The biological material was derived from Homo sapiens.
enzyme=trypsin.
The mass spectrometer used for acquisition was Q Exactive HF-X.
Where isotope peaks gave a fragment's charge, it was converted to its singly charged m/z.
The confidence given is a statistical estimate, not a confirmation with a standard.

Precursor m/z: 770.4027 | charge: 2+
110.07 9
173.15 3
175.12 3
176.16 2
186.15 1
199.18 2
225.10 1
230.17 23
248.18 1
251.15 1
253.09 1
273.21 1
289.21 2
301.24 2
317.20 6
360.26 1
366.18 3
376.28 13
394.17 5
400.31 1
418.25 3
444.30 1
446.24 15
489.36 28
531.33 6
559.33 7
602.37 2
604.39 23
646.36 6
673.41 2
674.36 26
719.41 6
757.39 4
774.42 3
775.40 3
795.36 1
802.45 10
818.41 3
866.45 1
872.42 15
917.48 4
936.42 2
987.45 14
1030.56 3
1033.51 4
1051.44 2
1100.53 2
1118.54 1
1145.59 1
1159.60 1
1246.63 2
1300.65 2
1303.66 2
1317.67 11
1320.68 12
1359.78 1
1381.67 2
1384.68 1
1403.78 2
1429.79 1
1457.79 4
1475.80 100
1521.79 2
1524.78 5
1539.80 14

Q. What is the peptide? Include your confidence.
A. [+229.1629]-SEIDM[+15.9949]N[+0.9840]DIK[+229.1629]
Confidence: 0.99

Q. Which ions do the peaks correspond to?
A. y1 (376.28), y2 (489.36), y3 (604.39), y4 (719.41), y5 (866.45), b1 (317.20), b2 (446.24), b3 (559.33), b4 (674.36), b6 (936.42), b7 (1051.44), y5-CH4SO (802.45), y6-CH4SO (917.48), y7-CH4SO (1030.56), y8-CH4SO (1159.60), b5-CH4SO (757.39), b6-CH4SO (872.42), b7-CH4SO (987.45), b8-CH4SO (1100.53), a1 (289.21), a2 (418.25), a3 (531.33), a4 (646.36), p (1539.80), whole tag (230.17)